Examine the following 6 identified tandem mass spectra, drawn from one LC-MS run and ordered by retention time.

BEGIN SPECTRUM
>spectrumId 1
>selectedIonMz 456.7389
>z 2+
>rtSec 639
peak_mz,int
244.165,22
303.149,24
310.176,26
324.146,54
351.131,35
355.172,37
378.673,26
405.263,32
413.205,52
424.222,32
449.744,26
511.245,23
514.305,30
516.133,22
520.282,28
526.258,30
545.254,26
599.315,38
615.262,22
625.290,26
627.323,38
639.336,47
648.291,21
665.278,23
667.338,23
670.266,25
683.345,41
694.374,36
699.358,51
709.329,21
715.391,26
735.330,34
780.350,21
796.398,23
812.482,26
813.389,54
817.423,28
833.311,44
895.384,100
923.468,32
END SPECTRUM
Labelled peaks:
699.358  y5
813.389  y6
Assignment: VNTHWQK - highly likely

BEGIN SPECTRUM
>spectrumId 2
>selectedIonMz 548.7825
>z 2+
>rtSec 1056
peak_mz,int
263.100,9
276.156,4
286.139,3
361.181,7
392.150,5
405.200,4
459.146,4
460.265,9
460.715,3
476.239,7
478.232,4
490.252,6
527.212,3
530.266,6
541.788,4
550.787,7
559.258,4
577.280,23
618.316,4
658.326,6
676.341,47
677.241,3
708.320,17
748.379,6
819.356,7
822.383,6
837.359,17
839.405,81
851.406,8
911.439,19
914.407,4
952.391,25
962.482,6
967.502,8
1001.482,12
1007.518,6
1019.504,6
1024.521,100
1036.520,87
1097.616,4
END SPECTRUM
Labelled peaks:
276.156  y2
405.200  y3
476.239  y4
676.341  y6
Assignment: YEKISAEEK - highly likely

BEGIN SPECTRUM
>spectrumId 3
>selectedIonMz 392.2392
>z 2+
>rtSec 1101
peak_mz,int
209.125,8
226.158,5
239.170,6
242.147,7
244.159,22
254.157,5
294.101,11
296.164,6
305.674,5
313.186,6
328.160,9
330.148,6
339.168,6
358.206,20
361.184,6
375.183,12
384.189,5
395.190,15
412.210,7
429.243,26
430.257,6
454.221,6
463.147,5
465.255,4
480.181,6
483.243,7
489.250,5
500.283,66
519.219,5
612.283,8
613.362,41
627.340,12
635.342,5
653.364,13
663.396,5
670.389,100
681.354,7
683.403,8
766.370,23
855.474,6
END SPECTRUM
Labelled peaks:
358.206  y3
429.243  y4
500.283  y5
613.362  y6
670.389  y7
653.364  y7-NH3
242.147  int(GLA)
313.186  int(GLAA)
Assignment: IGLAANPK - almost certain

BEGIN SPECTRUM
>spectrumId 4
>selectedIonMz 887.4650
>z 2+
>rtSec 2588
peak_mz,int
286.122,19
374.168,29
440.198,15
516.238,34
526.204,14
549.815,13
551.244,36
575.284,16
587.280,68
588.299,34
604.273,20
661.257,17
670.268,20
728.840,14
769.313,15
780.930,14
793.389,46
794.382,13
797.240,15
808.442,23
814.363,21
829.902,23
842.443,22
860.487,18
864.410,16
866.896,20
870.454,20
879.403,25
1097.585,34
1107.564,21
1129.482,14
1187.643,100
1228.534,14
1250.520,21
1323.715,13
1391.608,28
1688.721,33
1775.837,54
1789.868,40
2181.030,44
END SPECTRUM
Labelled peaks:
575.284  y5
793.389  y7
864.410  y8
1187.643  y11
516.238  b5
587.280  b6
374.168  int(STNA)
Assignment: NVSTNAPLLAFAENQGK - highly likely

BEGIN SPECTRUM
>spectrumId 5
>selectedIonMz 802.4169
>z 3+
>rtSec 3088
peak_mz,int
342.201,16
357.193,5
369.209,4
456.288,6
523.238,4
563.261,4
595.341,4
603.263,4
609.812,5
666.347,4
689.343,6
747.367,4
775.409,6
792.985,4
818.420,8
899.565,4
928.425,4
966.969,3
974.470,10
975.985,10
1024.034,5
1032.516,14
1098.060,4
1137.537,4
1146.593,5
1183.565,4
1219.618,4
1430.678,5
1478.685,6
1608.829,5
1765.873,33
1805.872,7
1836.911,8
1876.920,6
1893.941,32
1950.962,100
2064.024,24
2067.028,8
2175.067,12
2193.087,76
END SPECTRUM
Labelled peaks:
747.367  y6
609.812  y10 2+
666.347  y11 2+
775.409  y13 2+
1765.873  y15
1836.911  y16
1893.941  y17
1950.962  y18
975.985  y18 2+
2064.024  y19
1032.516  y19 2+
2193.087  y20
1146.593  y21 2+
342.201  b3
1876.920  y17-NH3
966.969  y18-H2O 2+
2175.067  y20-H2O
Assignment: IVEIGGADTAFLTWIAEKDNNK - almost certain

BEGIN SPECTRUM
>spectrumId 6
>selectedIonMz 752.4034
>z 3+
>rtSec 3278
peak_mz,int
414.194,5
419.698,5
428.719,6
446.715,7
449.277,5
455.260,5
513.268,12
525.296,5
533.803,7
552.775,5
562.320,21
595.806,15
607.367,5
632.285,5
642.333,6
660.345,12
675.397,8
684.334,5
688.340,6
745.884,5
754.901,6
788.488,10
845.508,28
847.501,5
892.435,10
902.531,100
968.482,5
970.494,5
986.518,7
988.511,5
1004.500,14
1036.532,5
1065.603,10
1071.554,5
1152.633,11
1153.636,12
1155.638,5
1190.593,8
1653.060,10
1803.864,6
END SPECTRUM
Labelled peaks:
562.320  y5
675.397  y6
788.488  y7
845.508  y8
902.531  y9
1065.603  y10
1152.633  y11
513.268  b6
660.345  b7
1004.500  b11
1190.593  b13
642.333  b7-H2O
1153.636  y11 isotope
Assignment: GPSGTLFGSSLVSYGGLINTVTK - highly likely

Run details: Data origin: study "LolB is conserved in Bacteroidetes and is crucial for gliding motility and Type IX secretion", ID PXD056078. This one is from Flavobacterium johnsoniae. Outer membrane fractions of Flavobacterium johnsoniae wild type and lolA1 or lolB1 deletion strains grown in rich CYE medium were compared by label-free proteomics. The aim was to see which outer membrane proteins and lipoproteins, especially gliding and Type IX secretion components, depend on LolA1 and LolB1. Proteolytic enzyme: trypsin. Instrument | timsTOF Pro.